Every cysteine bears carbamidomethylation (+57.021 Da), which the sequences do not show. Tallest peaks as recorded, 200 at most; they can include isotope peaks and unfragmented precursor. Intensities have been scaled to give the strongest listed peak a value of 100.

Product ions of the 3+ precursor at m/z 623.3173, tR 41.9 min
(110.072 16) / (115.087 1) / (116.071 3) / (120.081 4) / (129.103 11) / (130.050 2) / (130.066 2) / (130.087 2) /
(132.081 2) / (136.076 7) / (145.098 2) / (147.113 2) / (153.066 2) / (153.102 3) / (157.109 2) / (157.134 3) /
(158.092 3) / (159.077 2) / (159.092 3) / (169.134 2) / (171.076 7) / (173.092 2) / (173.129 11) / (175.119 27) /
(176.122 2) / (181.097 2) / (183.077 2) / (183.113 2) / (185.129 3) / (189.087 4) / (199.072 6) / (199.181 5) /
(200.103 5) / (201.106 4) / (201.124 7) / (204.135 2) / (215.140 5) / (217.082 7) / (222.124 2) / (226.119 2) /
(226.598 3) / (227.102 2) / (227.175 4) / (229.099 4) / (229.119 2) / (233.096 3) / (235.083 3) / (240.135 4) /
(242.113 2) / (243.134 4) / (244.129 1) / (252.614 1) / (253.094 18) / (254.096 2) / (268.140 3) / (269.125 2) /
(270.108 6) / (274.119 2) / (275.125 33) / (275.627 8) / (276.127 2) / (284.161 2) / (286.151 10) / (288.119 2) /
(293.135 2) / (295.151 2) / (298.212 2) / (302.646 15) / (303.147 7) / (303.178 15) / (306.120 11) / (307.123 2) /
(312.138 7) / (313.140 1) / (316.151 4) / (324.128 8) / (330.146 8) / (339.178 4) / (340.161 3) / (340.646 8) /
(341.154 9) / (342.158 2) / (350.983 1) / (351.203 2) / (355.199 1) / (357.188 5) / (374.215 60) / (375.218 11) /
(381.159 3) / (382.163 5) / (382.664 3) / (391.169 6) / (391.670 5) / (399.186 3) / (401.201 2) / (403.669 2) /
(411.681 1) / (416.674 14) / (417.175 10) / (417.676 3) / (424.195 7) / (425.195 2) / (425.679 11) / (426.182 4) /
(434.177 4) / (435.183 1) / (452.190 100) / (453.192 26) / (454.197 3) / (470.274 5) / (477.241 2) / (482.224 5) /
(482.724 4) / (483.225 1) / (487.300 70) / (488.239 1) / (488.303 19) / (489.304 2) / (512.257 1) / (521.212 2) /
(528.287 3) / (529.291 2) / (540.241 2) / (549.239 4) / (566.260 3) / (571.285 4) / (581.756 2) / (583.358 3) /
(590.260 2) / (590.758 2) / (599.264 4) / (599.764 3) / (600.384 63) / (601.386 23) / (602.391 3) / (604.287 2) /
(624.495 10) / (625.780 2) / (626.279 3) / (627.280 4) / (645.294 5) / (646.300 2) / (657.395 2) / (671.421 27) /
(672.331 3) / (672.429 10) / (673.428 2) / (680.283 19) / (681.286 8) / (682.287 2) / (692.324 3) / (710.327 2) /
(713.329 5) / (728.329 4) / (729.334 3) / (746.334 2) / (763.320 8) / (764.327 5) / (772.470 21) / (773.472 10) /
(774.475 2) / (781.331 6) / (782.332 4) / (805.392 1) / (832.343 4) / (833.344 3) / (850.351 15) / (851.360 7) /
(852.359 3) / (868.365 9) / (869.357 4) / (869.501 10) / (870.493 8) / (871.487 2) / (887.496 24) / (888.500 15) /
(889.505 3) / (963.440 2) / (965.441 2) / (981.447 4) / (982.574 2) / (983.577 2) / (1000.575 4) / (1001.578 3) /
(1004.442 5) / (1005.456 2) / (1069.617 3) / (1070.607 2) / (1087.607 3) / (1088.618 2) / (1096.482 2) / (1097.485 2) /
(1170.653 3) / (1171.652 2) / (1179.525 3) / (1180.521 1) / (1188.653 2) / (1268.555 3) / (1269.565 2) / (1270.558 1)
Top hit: HDAQPMTSLDTAILAQR
ID confidence: 0.99
Formula: C78H130N24O27S
Share of listed intensity explained: 79%
Precursor neutral mass: 1866.930 Da
Order not fixed by the main ion series: H1-D2
Fragment ions:
175.119,y1+
303.178,y2+
374.215,y3+
487.300,y4+
600.384,y5+
671.421,y6+
772.470,y7+
887.496,y8+
1000.575,y9+
1087.607,y10+
1188.653,y11+
253.094,b2+
324.128,b3+
452.190,b4+
226.598,b4++
549.239,b5+
275.125,b5++
680.283,b6+
340.646,b6++
781.331,b7+
391.169,b7++
868.365,b8+
981.447,b9+
1096.482,b10+
599.264,b11++
1268.555,b12+
157.109,y1-H2O+
158.092,y1-NH3+
286.151,y2-NH3+
357.188,y3-NH3+
470.274,y4-NH3+
583.358,y5-NH3+
982.574,y9-H2O+
1170.653,y11-H2O+
235.083,b2-H2O+
306.120,b3-H2O+
434.177,b4-H2O+
763.320,b7-H2O+
382.163,b7-H2O++
850.351,b8-H2O+
425.679,b8-H2O++
963.440,b9-H2O+
482.224,b9-H2O++
590.260,b11-H2O++
625.780,b12-H2O++
424.195,a4+
145.098,TA-CO internal
157.134,AI-CO internal
171.076,TS-H2O internal
173.092,TA internal
173.129,SL-CO internal
183.113,SL-H2O internal
185.129,AI internal
189.087,TS internal
199.072,DT-H2O internal
199.181,IL-CO internal
200.103,AQ internal
201.106,PM-CO internal
201.124,SL internal
217.082,DT internal
226.119,QP internal
227.175,IL internal
229.099,PM internal
229.119,LD internal
233.096,MT internal
270.108,DTA-H2O internal
288.119,DTA internal
298.212,AIL internal
312.138,PMT-H2O internal
316.151,SLD internal
330.146,PMT internal
401.201,LDTA internal
645.294,PMTSLD internal
110.072,immonium H
176.122,y1+ 13C
227.102,b4++ 13C
254.096,b2+ 13C
275.627,b5++ 13C
276.127,b5++ 13C2
307.123,b3-H2O+ 13C
313.140,PMT-H2O internal 13C
375.218,y3+ 13C
382.664,b7-H2O++ 13C
391.670,b7++ 13C
425.195,a4+ 13C
426.182,b8-H2O++ 13C
435.183,b4-H2O+ 13C
453.192,b4+ 13C
454.197,b4+ 13C2
482.724,b9-H2O++ 13C
483.225,b9-H2O++ 13C2
488.303,y4+ 13C
489.304,y4+ 13C2
590.758,b11-H2O++ 13C
599.764,b11++ 13C
601.386,y5+ 13C
602.391,y5+ 13C2
626.279,b12-H2O++ 13C
646.300,PMTSLD internal 13C
672.429,y6+ 13C
673.428,y6+ 13C2
681.286,b6+ 13C
682.287,b6+ 13C2
764.327,b7-H2O+ 13C
773.472,y7+ 13C
774.475,y7+ 13C2
782.332,b7+ 13C
851.360,b8-H2O+ 13C
852.359,b8-H2O+ 13C2
888.500,y8+ 13C
889.505,y8+ 13C2
983.577,y9-H2O+ 13C
1001.578,y9+ 13C
1088.618,y10+ 13C
1097.485,b10+ 13C
1171.652,y11-H2O+ 13C
1269.565,b12+ 13C
1270.558,b12+ 13C2

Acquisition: Sampled organism(s): Homo sapiens. Fragmentation was done with HCD.